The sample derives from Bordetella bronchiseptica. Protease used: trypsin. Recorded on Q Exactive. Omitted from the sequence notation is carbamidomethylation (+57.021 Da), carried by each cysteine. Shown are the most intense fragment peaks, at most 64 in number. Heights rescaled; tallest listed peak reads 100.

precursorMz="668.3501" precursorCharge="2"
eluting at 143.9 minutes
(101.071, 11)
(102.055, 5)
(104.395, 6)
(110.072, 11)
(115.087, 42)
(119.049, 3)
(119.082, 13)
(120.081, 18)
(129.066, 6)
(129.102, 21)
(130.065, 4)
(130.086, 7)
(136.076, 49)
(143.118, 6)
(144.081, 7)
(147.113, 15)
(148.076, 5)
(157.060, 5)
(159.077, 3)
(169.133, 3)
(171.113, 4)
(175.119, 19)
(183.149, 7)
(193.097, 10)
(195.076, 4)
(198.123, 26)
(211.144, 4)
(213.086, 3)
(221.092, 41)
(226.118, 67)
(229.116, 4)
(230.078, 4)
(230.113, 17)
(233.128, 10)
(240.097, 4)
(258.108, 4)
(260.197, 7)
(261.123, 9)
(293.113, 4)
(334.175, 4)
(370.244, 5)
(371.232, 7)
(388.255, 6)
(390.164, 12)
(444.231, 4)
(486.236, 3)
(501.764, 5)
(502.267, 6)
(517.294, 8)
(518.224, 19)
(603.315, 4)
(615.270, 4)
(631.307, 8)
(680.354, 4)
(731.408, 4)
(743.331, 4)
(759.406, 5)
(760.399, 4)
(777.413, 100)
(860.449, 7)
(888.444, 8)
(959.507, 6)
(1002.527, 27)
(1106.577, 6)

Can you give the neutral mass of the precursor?
Taking the proton mass 1.00728 off the m/z and then multiplying by 2 gives 1334.686 Da.

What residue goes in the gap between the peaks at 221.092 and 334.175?
The difference is 113.083, which corresponds to leucine or isoleucine (L/I), residue mass 113.084.

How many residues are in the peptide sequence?
The peptide has 11 residues.

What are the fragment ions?
101.071 [imm(Q)], 102.055 [imm(E)], 129.102 [y1-H2O], 130.086 [y1-NH3], 136.076 [imm(Y)], 143.118 [int(GL-CO)], 147.113 [y1], 171.113 [int(GL)], 183.149 [int(LP-CO)], 193.097 [a2], 198.123 [int(PQ-CO)], 211.144 [int(LP)], 221.092 [b2], 226.118 [int(PQ)], 230.113 [int(EQ-CO)], 233.128 [int(PY-CO)], 240.097 [int(EQ-H2O)], 258.108 [int(EQ)], 260.197 [y2], 261.123 [int(PY)], 293.113 [int(YE)], 334.175 [b3], 370.244 [y3-H2O], 371.232 [y3-NH3], 388.255 [y3], 390.164 [int(PYE)], 444.231 [y7-H2O^2+], 486.236 [int(PQPY)], 501.764 [y8^2+], 502.267 [y8^2+ 13C], 517.294 [y4], 518.224 [int(QPYE)], 631.307 [int(PYEQL)], 680.354 [y5], 743.331 [int(PQPYEQ)], 759.406 [y6-H2O], 777.413 [y6], 888.444 [y7-NH3], 1002.527 [y8]

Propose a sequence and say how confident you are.
YGLPQPYEQLK
Conf.: 99%

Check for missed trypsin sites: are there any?
Missed sites: 0.